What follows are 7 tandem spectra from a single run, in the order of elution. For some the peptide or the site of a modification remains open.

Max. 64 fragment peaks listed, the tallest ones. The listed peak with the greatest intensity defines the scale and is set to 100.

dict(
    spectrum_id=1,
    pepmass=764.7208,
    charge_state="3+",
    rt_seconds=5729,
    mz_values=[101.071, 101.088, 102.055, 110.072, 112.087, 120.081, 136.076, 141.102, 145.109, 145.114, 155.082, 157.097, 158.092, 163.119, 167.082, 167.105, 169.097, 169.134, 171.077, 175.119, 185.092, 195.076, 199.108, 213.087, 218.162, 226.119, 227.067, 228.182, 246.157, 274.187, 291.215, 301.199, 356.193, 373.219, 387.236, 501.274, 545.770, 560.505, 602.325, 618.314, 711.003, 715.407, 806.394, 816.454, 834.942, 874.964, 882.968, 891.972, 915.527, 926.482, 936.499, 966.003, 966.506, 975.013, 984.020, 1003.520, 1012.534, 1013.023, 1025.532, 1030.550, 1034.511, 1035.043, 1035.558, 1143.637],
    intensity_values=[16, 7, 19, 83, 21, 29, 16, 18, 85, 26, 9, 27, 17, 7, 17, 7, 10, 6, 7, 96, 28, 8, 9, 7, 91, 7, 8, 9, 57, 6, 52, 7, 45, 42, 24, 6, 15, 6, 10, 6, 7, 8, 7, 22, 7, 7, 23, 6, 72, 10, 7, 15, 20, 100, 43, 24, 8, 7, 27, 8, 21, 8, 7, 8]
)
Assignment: (+144.10)-TPS(+79.97)PAGGGRGSLDVTLTQPTR
Probability: 0.95
Calculated monoisotopic mass: 2291.1393 Da | Error: +0.6 ppm | Species: Mus musculus
Fragment matches: 101.071 (Q immonium) | 112.087 (R-NH3 immonium) | 141.102 (PA-CO internal) | 145.109 (whole tag) | 158.092 (y1-NH3) | 169.097 (PA internal) | 175.119 (y1) | 199.108 (PT internal) | 218.162 (a1) | 226.119 (QP internal) | 246.157 (b1) | 356.193 (y3-NH3) | 373.219 (y3) | 501.274 (y4) | 602.325 (y5) | 715.407 (y6) | 816.454 (y7) | 834.942 (y17-NH3^2) | 882.968 (y18-H2O^2) | 891.972 (y18^2) | 915.527 (y8) | 926.482 (y19-H3PO4^2) | 975.013 (y20-H3PO4^2) | 1012.534 (y9-H2O) | 1030.550 (y9) | 1143.637 (y10)

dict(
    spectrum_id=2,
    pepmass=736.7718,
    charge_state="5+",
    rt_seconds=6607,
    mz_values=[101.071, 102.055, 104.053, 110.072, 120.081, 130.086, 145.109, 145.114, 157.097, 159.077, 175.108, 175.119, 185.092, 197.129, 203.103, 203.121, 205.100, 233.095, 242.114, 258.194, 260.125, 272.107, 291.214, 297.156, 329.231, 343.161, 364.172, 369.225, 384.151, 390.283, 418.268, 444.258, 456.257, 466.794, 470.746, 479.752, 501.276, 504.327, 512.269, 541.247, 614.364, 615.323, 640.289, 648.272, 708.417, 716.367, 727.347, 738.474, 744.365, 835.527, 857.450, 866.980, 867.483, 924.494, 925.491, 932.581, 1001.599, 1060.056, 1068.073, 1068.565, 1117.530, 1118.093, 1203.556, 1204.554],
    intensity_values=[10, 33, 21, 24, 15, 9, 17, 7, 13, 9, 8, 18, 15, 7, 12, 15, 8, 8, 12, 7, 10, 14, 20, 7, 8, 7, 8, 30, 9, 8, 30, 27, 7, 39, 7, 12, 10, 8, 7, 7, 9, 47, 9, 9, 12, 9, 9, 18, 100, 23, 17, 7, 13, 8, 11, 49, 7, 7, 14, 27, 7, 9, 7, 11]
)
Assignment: (+144.10)-IADGNEITTGTMVSSIDSEK(+144.10)QDS(+79.97)PPPK(+144.10)PPR
Probability: 0.95
Calculated monoisotopic mass: 3678.8177 Da | Error: +1.3 ppm | Species: Mus musculus
Fragment matches: 101.071 (Q immonium) | 102.055 (E immonium) | 104.053 (M immonium) | 145.109 (whole tag) | 159.077 (TG internal) | 175.108 (TT-CO internal) | 175.119 (y1) | 185.092 (TT-H2O internal) | 203.103 (TT internal) | 205.100 (TM-CO internal) | 233.095 (TM internal) | 242.114 (TTG-H2O internal) | 258.194 (b1) | 260.125 (TTG internal) | 329.231 (b2) | 369.225 (y3) | 418.268 (y6^2) | 444.258 (b3) | 466.794 (y7^2) | 501.276 (b4) | 615.323 (b5) | 716.367 (a6) | 738.474 (y5) | 744.365 (b6) | 835.527 (y6) | 857.450 (b7) | 866.980 (y13-H3PO4^2) | 867.483 (y13-H3PO4^2 M+1) | 924.494 (y14-H3PO4^2) | 932.581 (y7) | 1001.599 (y8-H3PO4) | 1068.073 (y17-H3PO4^2)

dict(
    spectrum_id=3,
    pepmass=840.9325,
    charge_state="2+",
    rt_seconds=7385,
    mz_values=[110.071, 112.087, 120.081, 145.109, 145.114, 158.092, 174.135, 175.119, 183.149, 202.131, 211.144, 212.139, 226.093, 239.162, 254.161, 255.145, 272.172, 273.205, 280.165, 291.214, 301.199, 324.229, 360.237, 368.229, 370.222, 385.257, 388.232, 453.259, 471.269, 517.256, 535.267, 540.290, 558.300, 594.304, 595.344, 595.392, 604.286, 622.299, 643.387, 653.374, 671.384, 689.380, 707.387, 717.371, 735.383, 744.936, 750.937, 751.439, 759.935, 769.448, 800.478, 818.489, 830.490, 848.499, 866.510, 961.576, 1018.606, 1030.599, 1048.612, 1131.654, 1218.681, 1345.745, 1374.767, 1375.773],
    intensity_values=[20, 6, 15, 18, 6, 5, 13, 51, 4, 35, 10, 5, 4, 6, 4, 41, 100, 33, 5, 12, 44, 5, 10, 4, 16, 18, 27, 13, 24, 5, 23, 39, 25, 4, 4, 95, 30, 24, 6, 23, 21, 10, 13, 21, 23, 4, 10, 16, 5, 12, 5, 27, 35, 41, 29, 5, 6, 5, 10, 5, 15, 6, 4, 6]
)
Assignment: (+144.10)-GVSM(+15.99)SLPSS(+79.97)PLLPR
Probability: 0.85
Alternatives: (+144.10)-GVSM(+15.99)SLPS(+79.97)SPLLPR [0.15]
The doubt is over which residue is modified.
Calculated monoisotopic mass: 1679.8439 Da | Error: +3.9 ppm | Species: Mus musculus
Fragment matches, taking the likeliest candidate: 112.087 (R-NH3 immonium) | 145.109 (whole tag) | 158.092 (y1-NH3) | 174.135 (a1) | 175.119 (y1) | 183.149 (LP-CO internal) | 202.131 (b1) | 211.144 (LP internal) | 254.161 (y2-H2O) | 255.145 (y2-NH3) | 272.172 (y2) | 273.205 (a2) | 301.199 (b2) | 324.229 (PLL internal) | 360.237 (a3) | 368.229 (y3-NH3) | 370.222 (b3-H2O) | 385.257 (y3) | 388.232 (b3) | 471.269 (b4-CH4SO) | 517.256 (b4-H2O) | 535.267 (b4) | 558.300 (b5-CH4SO) | 594.304 (a5) | 595.392 (y5) | 604.286 (b5-H2O) | 622.299 (b5) | 671.384 (b6-CH4SO) | 707.387 (a6) | 717.371 (b6-H2O) | 735.383 (b6) | 848.499 (y8-H3PO4) | 961.576 (y9-H3PO4) | 1048.612 (y10-H3PO4)

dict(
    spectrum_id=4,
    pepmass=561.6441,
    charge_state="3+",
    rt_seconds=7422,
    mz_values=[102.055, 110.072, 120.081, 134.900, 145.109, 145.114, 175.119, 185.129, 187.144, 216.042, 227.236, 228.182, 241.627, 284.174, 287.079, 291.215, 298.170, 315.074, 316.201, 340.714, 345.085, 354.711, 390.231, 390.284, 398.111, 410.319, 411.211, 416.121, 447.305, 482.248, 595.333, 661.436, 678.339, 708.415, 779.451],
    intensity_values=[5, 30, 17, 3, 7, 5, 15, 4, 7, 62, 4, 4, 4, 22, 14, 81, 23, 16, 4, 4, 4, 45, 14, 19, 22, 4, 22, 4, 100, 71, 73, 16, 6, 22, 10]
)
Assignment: (+144.10)-EHALLAY(+79.97)TLGVK(+144.10)
Probability: 0.95
Calculated monoisotopic mass: 1681.9048 Da | Error: +3.4 ppm
Fragment matches: 102.055 (E immonium) | 110.072 (H immonium) | 145.109 (whole tag) | 185.129 (AL internal) | 216.042 (Y(ph) immonium) | 241.627 (b3^2) | 287.079 (AY(+79.97)-CO internal) | 291.215 (y1) | 298.170 (b4^2) | 315.074 (AY(+79.97) internal) | 345.085 (Y(+79.97)T internal) | 354.711 (b5^2) | 390.231 (b6^2) | 390.284 (y2) | 398.111 (AY(+79.97)T-H2O internal) | 411.211 (b2) | 416.121 (AY(+79.97)T internal) | 447.305 (y3) | 482.248 (b3) | 595.333 (b4) | 661.436 (y5) | 708.415 (b5) | 779.451 (b6)

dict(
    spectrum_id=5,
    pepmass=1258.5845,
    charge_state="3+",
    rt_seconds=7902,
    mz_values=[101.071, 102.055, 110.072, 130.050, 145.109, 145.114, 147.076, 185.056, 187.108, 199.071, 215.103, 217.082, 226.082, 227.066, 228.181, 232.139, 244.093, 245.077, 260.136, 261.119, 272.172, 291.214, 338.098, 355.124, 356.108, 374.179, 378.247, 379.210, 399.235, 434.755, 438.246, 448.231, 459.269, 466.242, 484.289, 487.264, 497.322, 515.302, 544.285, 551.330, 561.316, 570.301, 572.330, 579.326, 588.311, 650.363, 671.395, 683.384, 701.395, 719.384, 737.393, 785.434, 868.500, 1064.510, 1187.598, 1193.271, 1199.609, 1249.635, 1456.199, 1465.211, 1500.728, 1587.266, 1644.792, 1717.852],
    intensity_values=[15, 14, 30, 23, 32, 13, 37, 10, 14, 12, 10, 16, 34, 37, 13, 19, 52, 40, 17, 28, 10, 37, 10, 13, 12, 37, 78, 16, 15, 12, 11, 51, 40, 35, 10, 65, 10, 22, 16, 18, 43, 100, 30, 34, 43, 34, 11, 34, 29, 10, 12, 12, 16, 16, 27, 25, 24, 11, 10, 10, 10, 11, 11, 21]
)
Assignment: (+144.10)-SFSLASS(+79.97)GNSPISQRRPS(+79.97)QNAMSFFNVGHSK(+144.10)
Probability: 0.15
Alternatives: (+144.10)-SFSLASS(+79.97)GNSPIS(+79.97)QRRPSQNAMSFFNVGHSK(+144.10) [0.15]; (+144.10)-SFSLASS(+79.97)GNSPISQRRPSQNAMS(+79.97)FFNVGHSK(+144.10) [0.15]; (+144.10)-SFSLASSGNS(+79.97)PISQRRPS(+79.97)QNAMSFFNVGHSK(+144.10) [0.10]; another sequence or form [0.45]
The doubt is over which residue is modified.
Fragment matches, taking the likeliest candidate: 101.071 (Q immonium) | 110.072 (H immonium) | 145.109 (whole tag) | 232.139 (b1) | 291.214 (y1) | 378.247 (y2) | 379.210 (b2) | 438.246 (a3) | 448.231 (b3-H2O) | 466.242 (b3) | 515.302 (y3) | 551.330 (a4) | 561.316 (b4-H2O) | 572.330 (y4) | 579.326 (b4) | 650.363 (b5) | 671.395 (y5) | 719.384 (b6-H2O) | 737.393 (b6) | 785.434 (y6) | 1064.510 (b10-H3PO4)

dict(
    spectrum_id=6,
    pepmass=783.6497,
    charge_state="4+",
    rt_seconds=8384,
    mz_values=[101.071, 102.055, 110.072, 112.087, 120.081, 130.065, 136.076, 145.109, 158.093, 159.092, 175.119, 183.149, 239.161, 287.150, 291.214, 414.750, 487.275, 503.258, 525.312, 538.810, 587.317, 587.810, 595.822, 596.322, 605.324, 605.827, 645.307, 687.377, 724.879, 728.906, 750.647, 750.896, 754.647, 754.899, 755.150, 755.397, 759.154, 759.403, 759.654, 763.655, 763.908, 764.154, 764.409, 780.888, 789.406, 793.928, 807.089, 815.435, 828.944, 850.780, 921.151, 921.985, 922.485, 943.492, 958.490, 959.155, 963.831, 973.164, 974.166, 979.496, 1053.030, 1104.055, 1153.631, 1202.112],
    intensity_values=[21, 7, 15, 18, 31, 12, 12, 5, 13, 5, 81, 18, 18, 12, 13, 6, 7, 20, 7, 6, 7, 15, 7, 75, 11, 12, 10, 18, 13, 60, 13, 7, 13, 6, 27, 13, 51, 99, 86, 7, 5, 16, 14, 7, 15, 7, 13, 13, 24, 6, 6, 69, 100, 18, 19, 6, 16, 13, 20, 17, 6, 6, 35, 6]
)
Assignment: (+144.10)-EGRS(+79.97)K(+144.10)TFDWAEFRPIQQALAQER
Probability: 0.90
Alternatives: (+144.10)-EGRSK(+144.10)T(+79.97)FDWAEFRPIQQALAQER [0.05]
The doubt is over which residue is modified.
Calculated monoisotopic mass: 3130.5593 Da | Error: +3.3 ppm
Fragment matches, taking the likeliest candidate: 101.071 (Q immonium) | 102.055 (E immonium) | 112.087 (R-NH3 immonium) | 120.081 (F immonium) | 145.109 (whole tag) | 158.093 (y1-NH3) | 159.092 (W immonium) | 175.119 (y1) | 414.750 (b5-H3PO4^2) | 487.275 (b3) | 503.258 (y4) | 538.810 (b7-H3PO4^2) | 596.322 (b8-H3PO4^2) | 645.307 (b8^2) | 687.377 (y6) | 724.879 (b10-H3PO4^2) | 728.906 (y12^2) | 759.154 (prec-H3PO4^4) | 759.403 (prec-H3PO4^4 M+1) | 759.654 (prec-H3PO4^4 M+2) | 789.406 (b11-H3PO4^2) | 815.435 (y7) | 828.944 (y14^2) | 921.985 (y15^2) | 922.485 (y15^2 M+1) | 943.492 (y8) | 979.496 (y16^2) | 1053.030 (y17^2) | 1153.631 (y10)

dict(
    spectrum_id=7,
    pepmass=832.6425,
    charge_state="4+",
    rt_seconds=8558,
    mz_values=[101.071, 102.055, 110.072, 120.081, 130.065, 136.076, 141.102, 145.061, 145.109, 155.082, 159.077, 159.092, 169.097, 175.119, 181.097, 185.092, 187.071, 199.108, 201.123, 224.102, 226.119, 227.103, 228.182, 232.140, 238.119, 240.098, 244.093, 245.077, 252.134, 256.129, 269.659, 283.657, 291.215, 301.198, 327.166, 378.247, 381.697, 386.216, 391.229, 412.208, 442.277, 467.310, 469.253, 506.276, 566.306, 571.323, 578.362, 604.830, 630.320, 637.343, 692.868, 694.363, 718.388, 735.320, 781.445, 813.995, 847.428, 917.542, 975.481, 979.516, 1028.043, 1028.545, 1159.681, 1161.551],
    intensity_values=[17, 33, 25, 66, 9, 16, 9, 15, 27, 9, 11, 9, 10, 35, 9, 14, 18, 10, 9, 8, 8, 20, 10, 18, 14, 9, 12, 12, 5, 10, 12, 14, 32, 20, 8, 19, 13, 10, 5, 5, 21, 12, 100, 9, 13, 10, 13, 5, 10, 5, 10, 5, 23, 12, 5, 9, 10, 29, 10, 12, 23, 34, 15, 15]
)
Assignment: (+144.10)-SPGT(+79.97)PAGEGSGSPPK(+144.10)WQIGEQEFEALM(+15.99)R
Probability: 0.90
Calculated monoisotopic mass: 3326.5522 Da | Error: -3.4 ppm | Species: Mus musculus
Fragment matches: 101.071 (Q immonium) | 102.055 (E immonium) | 120.081 (F immonium) | 145.109 (whole tag) | 159.092 (W immonium) | 175.119 (y1) | 226.119 (PAG internal) | 232.140 (b1) | 244.093 (GEG internal) | 301.198 (a2) | 386.216 (b3) | 442.277 (y4-CH4SO) | 467.310 (PPK(+144.10) internal) | 469.253 (b4-H3PO4) | 506.276 (y4) | 566.306 (b5-H3PO4) | 571.323 (y5-CH4SO) | 637.343 (b6-H3PO4) | 694.363 (b7-H3PO4) | 718.388 (y6-CH4SO) | 735.320 (b6) | 781.445 (PPK(+144.10)WQ internal) | 847.428 (y7-CH4SO) | 1161.551 (y10-CH4SO)

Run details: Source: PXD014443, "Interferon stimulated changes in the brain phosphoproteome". Sample origin: Mus musculus. Recorded for this sample: material: primary astrocytes; extract: singly phosphorylated peptides; fraction: 2. The digest was prepared with trypsin. The data come from Q Exactive.